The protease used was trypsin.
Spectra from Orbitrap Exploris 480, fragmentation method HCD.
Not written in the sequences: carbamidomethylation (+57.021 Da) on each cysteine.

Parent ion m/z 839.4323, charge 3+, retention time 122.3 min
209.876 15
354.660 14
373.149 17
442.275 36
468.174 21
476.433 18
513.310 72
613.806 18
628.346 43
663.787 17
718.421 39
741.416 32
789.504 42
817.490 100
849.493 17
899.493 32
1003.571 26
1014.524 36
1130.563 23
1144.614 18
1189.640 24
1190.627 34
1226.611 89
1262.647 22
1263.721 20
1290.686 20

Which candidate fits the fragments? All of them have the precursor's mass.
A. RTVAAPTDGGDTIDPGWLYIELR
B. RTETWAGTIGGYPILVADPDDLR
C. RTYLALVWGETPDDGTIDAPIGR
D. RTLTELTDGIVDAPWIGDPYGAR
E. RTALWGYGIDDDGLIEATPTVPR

(C)

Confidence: 0.99
Marked peaks:
m/z 817.490: b(7)
m/z 1226.611: y(12)
m/z 513.310: y(5)
m/z 628.346: y(6)
m/z 718.421: b(6)
m/z 1014.524: y(10)
m/z 442.275: y(4)
m/z 899.493: y(9)
m/z 741.416: y(7)
m/z 1003.571: b(8)
m/z 1189.640: b(10)
m/z 1290.686: b(11)
m/z 613.806: y(12) 2+
m/z 373.149: WGE internal